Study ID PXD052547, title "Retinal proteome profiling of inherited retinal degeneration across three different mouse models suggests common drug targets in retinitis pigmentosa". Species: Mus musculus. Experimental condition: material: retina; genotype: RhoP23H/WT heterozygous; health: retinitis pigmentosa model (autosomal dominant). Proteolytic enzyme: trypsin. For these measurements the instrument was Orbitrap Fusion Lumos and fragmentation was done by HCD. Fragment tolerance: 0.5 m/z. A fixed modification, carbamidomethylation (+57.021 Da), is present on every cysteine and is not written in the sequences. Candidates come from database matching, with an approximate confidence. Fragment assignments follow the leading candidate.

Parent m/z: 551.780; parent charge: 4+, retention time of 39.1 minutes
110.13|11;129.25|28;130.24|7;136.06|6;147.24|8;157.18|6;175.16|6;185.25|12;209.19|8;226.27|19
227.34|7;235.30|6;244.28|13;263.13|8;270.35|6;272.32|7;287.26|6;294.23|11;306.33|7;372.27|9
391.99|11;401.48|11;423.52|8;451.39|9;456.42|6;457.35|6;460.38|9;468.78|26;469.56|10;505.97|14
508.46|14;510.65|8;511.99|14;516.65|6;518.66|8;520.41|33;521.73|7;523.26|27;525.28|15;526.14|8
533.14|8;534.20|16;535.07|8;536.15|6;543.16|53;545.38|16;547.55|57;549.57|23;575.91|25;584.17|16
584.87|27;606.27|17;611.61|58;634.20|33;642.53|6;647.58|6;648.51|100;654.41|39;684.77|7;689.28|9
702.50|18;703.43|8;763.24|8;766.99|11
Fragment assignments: y1 175.16; y2 272.32; y4 525.28; y4^2 263.13; y7^2 456.42; y8^2 520.41; y9^2 584.17; y10^2 634.20; y13^3 549.57; y14^3 611.61; b2 244.28; b3 372.27; b8^2 518.66; y1-H2O 157.18; y15^3 or b5-NH3 654.41; y11^2 or b11-H2O^2 702.50; y12^2 or b12-H2O^2 766.99; Imm-H 110.13
Best candidate: DKQWLEHVQQEEQPRPR picked at isotope +1, probability 0.85
PTMs: none
Chemical formula: C95H147N31O30
Intensity explained: 31%
Protein: Intersectin-1 (Itsn1, Q9Z0R4)
Residues: 656-672
Observed mass: 2203.091 Da (M+1 peak)